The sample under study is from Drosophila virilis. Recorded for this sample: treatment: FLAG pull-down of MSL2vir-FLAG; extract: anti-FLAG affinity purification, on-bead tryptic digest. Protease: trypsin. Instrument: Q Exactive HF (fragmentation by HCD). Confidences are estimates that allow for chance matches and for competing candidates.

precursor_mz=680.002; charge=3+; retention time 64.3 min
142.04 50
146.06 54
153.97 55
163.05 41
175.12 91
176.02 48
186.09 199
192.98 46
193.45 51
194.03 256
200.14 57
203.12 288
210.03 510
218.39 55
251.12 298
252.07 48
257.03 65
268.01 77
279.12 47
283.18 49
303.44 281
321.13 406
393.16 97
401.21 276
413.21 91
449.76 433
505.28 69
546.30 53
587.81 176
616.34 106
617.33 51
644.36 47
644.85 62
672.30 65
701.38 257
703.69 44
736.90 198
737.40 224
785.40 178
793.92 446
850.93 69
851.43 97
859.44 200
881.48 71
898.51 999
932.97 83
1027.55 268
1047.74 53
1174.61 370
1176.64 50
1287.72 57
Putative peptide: (ac)-MFMNANLFEPGKSKPER (0.99)
Mods: acetylation on the N-terminus
Elemental formula: C90H140N24O26S2
Monoisotopic mass: 2036.9812 Da
Backbone bonds with an ion: 12 of 16
Protein match: Exosome complex component RRP45 (Dvir\GJ11305, B4LC44)
Position in protein: 1-17
Species: Drosophila virilis
Order taken from the database: P10-K12, S13-K14, P15-E16
Peak labels: 175.12 (y(1)), 401.21 (y(3)), 616.34 (y(5)), 898.51 (y(8)), 449.76 (y(8)^2+), 1027.55 (y(9)), 1174.61 (y(10)), 587.81 (y(10)^2+), 644.36 (y(11)^2+), 701.38 (y(12)^2+), 736.90 (y(13)^2+), 793.92 (y(14)^2+), 859.44 (y(15)^2+), 932.97 (y(16)^2+), 321.13 (b(2)), 881.48 (y(8)-NH3), 505.28 (y(9)-H2O^2+), 785.40 (y(14)-NH3^2+), 850.93 (y(15)-NH3^2+), 146.06 (a(1)), 186.09 (int NA), 251.12 (int FM-CO), 279.12 (int FM), 283.18 (int PGK), 393.16 (int FMN), 413.21 (int NANL), 737.40 (y(13)^2+ iso1), 851.43 (y(15)-NH3^2+ iso1)